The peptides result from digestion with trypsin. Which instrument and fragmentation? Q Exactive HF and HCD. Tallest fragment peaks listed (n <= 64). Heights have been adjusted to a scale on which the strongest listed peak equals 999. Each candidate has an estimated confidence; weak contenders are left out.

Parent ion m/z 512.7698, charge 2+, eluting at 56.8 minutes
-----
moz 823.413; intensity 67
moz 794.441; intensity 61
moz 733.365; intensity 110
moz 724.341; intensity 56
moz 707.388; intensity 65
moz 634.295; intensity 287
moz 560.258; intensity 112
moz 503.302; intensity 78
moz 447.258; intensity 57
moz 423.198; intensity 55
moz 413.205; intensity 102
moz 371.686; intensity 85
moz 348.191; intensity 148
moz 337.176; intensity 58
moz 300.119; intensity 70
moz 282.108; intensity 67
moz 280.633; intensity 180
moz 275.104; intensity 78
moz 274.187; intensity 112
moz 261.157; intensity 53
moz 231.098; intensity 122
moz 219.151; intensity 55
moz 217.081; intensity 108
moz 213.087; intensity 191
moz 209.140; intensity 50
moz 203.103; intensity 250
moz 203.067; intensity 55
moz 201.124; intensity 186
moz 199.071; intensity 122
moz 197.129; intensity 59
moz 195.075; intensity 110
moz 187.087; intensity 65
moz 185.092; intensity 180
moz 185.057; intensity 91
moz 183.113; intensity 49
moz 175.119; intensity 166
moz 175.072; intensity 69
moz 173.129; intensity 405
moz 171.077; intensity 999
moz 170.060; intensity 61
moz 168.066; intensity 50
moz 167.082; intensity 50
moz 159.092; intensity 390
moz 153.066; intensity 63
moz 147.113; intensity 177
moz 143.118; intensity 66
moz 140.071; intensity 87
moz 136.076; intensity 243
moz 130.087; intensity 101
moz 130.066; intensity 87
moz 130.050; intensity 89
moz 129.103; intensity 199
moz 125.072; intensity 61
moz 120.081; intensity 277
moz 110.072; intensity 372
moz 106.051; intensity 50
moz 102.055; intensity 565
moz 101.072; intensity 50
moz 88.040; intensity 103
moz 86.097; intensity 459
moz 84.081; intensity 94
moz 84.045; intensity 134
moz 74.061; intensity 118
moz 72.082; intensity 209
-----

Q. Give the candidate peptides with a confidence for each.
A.
* TESLFVSNK (prob. 0.99)

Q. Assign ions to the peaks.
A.
102.055 Imm-E
86.097 Imm-L/I
120.081 Imm-F
203.103 a_2
72.082 Imm-V
129.103 y_1-H2O
213.087 b_2-H2O
147.113 y_1
348.191 y_3
84.045 Imm-E-H2O
231.098 b_2
74.061 a_1
413.205 b_4-H2O
130.087 y_1-NH3
84.081 Imm-K-NH3
300.119 b_3-H2O
794.441 y_7
447.258 y_4
261.157 y_2

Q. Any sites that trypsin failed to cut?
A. No missed sites.

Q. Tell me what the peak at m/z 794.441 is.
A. m/z 794.441 is identified as y_7, representing the last 7 residues (SLFVSNK), charge 1+.

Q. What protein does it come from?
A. MATH (Meprin-associated Traf homology) domain containing (C49A9.6, O44150, Caenorhabditis elegans), residues 239 to 247.